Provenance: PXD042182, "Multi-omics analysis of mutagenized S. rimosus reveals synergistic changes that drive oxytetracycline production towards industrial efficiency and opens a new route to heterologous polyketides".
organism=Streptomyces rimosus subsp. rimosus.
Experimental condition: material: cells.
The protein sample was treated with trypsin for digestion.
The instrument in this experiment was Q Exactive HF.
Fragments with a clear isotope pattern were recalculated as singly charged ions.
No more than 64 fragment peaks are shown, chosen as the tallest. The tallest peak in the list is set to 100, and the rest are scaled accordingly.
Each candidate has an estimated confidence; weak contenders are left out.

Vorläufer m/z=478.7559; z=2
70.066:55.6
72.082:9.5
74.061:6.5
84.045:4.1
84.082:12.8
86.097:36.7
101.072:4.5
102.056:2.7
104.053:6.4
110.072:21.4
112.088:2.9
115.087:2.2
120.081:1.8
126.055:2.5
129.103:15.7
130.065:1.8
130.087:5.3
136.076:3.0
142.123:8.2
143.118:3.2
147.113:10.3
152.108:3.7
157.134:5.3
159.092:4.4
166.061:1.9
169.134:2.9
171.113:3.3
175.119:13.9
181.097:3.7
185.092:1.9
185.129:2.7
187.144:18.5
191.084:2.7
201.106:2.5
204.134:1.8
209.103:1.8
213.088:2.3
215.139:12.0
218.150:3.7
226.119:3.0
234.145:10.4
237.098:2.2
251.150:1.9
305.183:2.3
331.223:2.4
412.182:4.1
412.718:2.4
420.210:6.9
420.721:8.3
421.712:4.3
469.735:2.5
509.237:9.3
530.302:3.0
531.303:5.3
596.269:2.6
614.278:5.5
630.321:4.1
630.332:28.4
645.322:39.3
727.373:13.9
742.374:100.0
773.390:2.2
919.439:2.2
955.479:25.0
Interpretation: LTPPQGESK - confident, 98%
PTMs: none | Molecular formula: C41H69N11O15 | Error: -0.2 ppm | Share of listed intensity explained: 60% | Backbone bonds with an ion: 5 of 8 | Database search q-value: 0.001 | Species: Streptomyces rimosus | Observed mass: 955.497 Da | Residues the ladder does not order: L1-T2, P4-Q5, G6-E7
Fragment matches: 70.066 imm P; 74.061 imm T; 84.045 imm E-H2O; 84.082 imm K-NH3; 86.097 imm L/I; 101.072 imm Q; 102.056 imm E; 129.103 y1-H2O; 130.087 y1-NH3; 147.113 y1; 187.144 a2; 215.139 b2; 226.119 int. PQ; 234.145 y2; 412.182 int. PQGE; 420.210 y4; 509.237 int. PPQGE; 596.269 int. PPQGES; 645.322 y6; 742.374 y7